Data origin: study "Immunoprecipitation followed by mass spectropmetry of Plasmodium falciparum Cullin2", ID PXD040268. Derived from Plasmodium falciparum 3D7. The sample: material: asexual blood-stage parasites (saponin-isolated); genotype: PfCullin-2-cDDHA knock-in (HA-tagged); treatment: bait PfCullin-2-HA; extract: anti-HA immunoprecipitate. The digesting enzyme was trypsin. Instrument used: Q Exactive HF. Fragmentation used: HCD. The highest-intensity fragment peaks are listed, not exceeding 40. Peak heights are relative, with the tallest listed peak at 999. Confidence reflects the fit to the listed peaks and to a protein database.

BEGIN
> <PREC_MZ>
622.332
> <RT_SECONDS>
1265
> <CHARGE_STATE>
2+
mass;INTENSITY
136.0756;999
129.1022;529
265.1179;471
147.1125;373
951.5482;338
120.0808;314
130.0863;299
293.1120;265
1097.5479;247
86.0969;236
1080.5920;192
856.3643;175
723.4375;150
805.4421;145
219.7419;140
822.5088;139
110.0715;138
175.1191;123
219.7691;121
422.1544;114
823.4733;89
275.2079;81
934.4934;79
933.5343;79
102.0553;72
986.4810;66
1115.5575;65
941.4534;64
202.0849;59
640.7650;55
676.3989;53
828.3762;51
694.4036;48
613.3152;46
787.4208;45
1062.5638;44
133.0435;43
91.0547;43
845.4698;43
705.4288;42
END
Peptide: YEEVALEIKK with a sodium ion in place of a proton (+21.982 Da) (unlocalised)
Match probability: 0.90
Organism: Plasmodium falciparum
Peak assignments: imm. Y (136.0756), y1-H2O (129.1022), a2 (265.1179), y1 (147.1125), y8 (951.5482), y1-NH3 (130.0863), b2 (293.1120), b9 (1097.5479), imm. L/I (86.0969), y9 (1080.5920), b7 (856.3643), y6 (723.4375), y7 (822.5088), b3 (422.1544), y2 (275.2079), y8-H2O (933.5343), imm. E (102.0553), a7 (828.3762), y6-H2O (705.4288)